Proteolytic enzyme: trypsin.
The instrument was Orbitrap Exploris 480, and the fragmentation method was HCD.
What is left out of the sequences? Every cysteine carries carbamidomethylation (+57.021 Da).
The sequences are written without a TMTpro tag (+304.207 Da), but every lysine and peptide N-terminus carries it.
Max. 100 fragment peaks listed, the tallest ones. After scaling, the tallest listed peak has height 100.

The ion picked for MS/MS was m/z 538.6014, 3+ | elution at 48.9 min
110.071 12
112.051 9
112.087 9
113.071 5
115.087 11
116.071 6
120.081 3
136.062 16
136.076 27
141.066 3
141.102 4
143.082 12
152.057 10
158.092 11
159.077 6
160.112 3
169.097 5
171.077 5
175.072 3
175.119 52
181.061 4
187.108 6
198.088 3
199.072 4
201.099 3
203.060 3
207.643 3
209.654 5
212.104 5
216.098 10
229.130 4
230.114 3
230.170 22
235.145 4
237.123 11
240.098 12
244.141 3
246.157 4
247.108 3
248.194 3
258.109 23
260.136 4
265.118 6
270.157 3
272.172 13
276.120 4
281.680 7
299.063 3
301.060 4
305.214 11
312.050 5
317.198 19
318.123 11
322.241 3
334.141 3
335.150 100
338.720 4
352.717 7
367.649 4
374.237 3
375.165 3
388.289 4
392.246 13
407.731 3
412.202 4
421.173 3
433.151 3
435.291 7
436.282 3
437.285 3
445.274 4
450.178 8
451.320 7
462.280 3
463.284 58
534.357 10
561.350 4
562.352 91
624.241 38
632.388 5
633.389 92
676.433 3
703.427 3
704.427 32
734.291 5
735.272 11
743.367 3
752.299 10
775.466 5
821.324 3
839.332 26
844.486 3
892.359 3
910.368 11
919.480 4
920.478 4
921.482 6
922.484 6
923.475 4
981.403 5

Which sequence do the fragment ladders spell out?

Given a precursor m/z of 538.6014 and a charge of 3+, the neutral mass equals 1612.782 Da.

y ions: C-terminus first, starting mass water plus a proton (19.018):
y1 175.119: +156.101 = R
y2 335.150: +160.031 = C(+57.02)
y3 450.178: +115.028 = D
y5 624.241: +174.063 = perhaps S + S
y6 752.299: +128.058 = Q
y7 839.332: +87.033 = S
y8 910.368: +71.036 = A
y9 981.403: +71.035 = A
Interval from the last y ion to the full peptide (MH+): 632.39 = a gap of unknown composition

b series (read from the N-terminus; start 1.007, a proton):
b1 392.246: +391.239 = S with the terminal +304.21
b2 463.284: +71.038 = A
b3 562.352: +99.068 = V
b4 633.389: +71.037 = A
b5 704.427: +71.038 = A
b6 775.466: +71.039 = A

Partial sequence: SAVAAASQ{174.063}DCR.

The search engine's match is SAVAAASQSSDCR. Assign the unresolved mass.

SS weighs 174.064, for the gap of 174.063.
The peptide's calculated mass is 1612.780 Da.

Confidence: secure
Ion assignments: immonium R-NH3 112.087 | AA-CO internal 115.087 | AS-H2O internal 141.066 | AA internal 143.082 | y1-NH3 158.092 | AS internal 159.077 | SS internal 175.072 | y1 175.119 | SQ-H2O internal 198.088 | AAS-H2O internal 212.104 | SQ internal 216.098 | AAS internal 230.114 | tag ion 305.214 | y2-NH3 318.123 | y2 335.150 | y6-H2O++ 367.649 | b1 392.246 | y3-NH3 433.151 | a2 435.291 | b2-H2O 445.274 | y3 450.178 | b2 463.284 | a3 534.357 | b3 562.352 | y5 624.241 | b4 633.389 | a5 676.433 | b5 704.427 | y6-H2O 734.291 | y6-NH3 735.272 | y6 752.299 | b6 775.466 | y7-H2O 821.324 | y7 839.332 | b7-H2O 844.486 | y8-H2O 892.359 | y8 910.368 | y9 981.403